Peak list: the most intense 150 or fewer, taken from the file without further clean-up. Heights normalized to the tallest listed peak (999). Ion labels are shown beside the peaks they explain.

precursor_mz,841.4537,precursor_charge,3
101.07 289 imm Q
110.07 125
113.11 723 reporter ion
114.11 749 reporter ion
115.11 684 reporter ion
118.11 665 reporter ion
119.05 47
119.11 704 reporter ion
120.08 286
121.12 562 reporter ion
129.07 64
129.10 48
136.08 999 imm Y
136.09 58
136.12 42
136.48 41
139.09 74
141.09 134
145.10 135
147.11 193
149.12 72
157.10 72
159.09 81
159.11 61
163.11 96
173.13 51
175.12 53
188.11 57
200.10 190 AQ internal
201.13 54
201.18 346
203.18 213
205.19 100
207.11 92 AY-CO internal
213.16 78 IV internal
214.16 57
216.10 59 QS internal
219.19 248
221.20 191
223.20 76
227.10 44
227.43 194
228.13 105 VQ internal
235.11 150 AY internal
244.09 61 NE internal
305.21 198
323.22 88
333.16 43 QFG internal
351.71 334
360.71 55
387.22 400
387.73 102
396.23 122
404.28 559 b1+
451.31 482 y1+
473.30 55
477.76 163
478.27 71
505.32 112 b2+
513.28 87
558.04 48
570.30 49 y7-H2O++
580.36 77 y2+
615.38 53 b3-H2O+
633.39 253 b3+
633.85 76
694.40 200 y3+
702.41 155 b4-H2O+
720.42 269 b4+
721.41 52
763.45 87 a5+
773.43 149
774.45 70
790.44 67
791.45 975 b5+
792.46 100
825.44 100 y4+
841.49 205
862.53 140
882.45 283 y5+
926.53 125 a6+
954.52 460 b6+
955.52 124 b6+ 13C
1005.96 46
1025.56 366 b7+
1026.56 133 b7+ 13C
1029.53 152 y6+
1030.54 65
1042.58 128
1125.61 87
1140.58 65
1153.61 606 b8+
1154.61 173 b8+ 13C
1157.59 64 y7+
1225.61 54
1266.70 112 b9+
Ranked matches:
- (itraq8)-VTQSAYAQIVQFGMNEK(itraq8): almost certain
Elemental formula: C98[13C]14H180N28[15N]2O33S; Monoisotopic mass: 2521.3460 Da; Error: -2.7 ppm; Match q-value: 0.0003; Order not fixed by the main ion series: none

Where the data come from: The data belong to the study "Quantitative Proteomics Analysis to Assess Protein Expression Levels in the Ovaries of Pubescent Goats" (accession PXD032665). Sample from Capra hircus. Sample details: strain: Anhui white goat; material: ovary; itraq mix: prepubertal and pubertal ovaries. Digestion enzyme: trypsin. Source instrument: Q Exactive HF.